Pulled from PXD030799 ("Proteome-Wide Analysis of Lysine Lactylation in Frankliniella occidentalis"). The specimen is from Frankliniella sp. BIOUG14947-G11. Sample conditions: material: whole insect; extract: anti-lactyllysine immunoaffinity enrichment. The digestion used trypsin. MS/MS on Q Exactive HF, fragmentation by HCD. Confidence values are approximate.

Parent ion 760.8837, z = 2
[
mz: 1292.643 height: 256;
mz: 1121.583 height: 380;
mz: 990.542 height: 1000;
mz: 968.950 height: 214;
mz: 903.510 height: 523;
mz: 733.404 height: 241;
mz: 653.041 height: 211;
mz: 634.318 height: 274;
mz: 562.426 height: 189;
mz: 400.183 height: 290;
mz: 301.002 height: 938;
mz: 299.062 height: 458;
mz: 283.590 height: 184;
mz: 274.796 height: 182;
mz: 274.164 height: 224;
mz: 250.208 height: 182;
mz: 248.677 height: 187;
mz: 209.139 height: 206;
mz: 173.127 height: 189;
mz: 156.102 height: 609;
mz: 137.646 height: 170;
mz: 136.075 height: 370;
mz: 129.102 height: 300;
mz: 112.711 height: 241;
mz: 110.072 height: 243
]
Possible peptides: {"VDNAMSGLADK(+72.02)VTK": "35%"}
Measured neutral mass: 1519.753 Da
Interpreted peaks: 733.40 (y6), 903.51 (y8), 990.54 (y9), 1121.58 (y10), 400.18 (b4), 129.10 (y1-H2O)